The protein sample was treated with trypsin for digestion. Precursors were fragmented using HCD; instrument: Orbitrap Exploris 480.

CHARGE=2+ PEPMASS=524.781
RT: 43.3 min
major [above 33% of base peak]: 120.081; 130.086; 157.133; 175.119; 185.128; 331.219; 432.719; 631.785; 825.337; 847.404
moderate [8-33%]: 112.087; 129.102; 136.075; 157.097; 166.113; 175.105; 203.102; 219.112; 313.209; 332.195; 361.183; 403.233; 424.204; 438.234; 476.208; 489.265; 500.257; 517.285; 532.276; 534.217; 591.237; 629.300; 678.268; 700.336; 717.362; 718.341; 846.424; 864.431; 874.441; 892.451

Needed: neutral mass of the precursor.
1047.547 Da; that is (m/z − 1.00728) times 2.

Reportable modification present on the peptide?
Modifications to report: none.

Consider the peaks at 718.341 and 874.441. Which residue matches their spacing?
Subtraction gives 156.100, which matches the residue mass of arginine (R) (156.101).

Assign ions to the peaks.
* 175.119 = y_1 +R
* 331.219 = y_2 +R
* 517.285 = y_4 +AD
* 717.362 = y_6 +AE
* 864.431 = y_7 +F
* 432.719 = y_7++
* 489.265 = y_8++ +I
* 185.128 = b_2 +AI
* 332.195 = b_3 +F
* 403.233 = b_4 +A
* 532.276 = b_5 +E
* 718.341 = b_7 +AD
* 874.441 = b_8 +R
* 313.209 = y_2-H2O
* 500.257 = y_4-NH3
* 629.300 = y_5-NH3
* 846.424 = y_7-H2O
* 847.404 = y_7-NH3
* 424.204 = y_7-NH3++
* 700.336 = b_7-H2O
* 157.133 = a_2
* 219.112 = internal FA
* 112.087 = imm(R-NH3)
* 120.081 = imm(F)

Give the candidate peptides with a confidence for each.
AIFAEADRR
Confidence: confident, 99%